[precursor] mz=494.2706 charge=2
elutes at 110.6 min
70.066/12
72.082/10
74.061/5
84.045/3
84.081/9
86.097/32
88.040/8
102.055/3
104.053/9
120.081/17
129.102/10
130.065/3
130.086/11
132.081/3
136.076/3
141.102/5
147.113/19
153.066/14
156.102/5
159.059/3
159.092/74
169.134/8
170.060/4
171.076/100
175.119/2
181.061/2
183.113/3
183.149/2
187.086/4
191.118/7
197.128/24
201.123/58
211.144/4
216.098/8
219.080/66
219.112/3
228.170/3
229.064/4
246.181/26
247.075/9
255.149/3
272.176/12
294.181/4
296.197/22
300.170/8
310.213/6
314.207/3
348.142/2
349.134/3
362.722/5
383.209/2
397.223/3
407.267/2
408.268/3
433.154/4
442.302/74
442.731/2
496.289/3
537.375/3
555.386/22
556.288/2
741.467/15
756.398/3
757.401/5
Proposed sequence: DMWLPVVK
Chance of being right: 0.99
Formula: C47H74N10O11S; Explained intensity: 64%; Backbone bonds with an ion: 5 of 7; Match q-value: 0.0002; Observed mass: 986.527 Da; Order not shown by the fragments: D1-M2, P5-V6
Fragment assignments: 147.113 = y1 | 246.181 = y2 | 442.302 = y4 | 555.386 = y5 | 741.467 = y6 | 247.075 = b2 | 433.154 = b3 | 129.102 = y1-H2O | 130.086 = y1-NH3 | 228.170 = y2-H2O | 362.722 = y6-NH3(2+) | 229.064 = b2-H2O | 88.040 = a1 | 219.080 = a2 | 169.134 = int PV-CO | 183.149 = int LP-CO | 197.128 = int PV | 211.144 = int LP | 272.176 = int WL-CO | 296.197 = int PVV | 300.170 = int WL | 310.213 = int LPV | 397.223 = int WLP | 496.289 = int WLPV | 70.066 = immonium P | 72.082 = immonium V | 84.081 = immonium K-NH3 | 86.097 = immonium L/I | 104.053 = immonium M | 159.092 = immonium W

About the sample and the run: The specimen is from Dicentrarchus labrax. Sample details: material: liver; time: 85 days of feeding. The protease used was trypsin. MS instrument: Q Exactive.